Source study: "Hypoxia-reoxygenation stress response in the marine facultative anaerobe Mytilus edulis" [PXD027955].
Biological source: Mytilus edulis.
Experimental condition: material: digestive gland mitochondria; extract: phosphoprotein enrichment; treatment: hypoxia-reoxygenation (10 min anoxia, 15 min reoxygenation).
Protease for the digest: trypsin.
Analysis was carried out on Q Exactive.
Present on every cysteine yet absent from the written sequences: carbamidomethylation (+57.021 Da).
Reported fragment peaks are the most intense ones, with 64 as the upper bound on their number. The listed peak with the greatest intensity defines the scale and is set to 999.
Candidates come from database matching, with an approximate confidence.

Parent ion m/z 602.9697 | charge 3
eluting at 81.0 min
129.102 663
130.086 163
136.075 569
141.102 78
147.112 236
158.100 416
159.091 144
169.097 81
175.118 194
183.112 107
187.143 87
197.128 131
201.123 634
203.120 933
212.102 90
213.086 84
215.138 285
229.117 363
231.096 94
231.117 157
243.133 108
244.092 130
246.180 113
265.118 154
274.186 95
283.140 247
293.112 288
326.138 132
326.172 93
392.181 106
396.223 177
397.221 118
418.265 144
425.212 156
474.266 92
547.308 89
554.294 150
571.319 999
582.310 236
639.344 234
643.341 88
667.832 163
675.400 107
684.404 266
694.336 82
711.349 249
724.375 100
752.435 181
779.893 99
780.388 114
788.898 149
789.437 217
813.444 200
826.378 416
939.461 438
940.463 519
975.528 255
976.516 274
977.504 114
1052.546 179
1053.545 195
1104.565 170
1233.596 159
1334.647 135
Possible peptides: {"MVELTEEWNKETAVK": "firm, 99%"}
Modified residues: none; Formula: C79H127N19O27S; Backbone bonds with an ion: 12 of 14; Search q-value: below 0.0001; Protein: Small ribosomal subunit protein mS26 (MEDL_19207, A0A8S3R9F0); Position in protein: 105-119; Taxon: Mytilus edulis; Measured neutral mass: 1805.887 Da; Order not shown by the fragments: M1-V2, T12-A13
Peak labels:
129.102: y1-H2O
130.086: y1-NH3
147.112: y1
159.091: immonium W
201.123: y4-NH3++
203.120: a2
231.117: b2
246.180: y2
418.265: y4
547.308: y5
667.832: y11++
675.400: y6
724.375: y12++
779.893: y13-H2O++
780.388: y13-NH3++
788.898: y13++
789.437: y7
975.528: y8
1104.565: y9
1233.596: y10
1334.647: y11
Looks chimeric with: DLKPANILLDENGHVR/3 at m/z 602.00, with y1 175.118, b2 229.117, y2 274.186, y5 582.310, b6 639.344, y6 711.349, y7 826.378, y8 939.461, y9 1052.546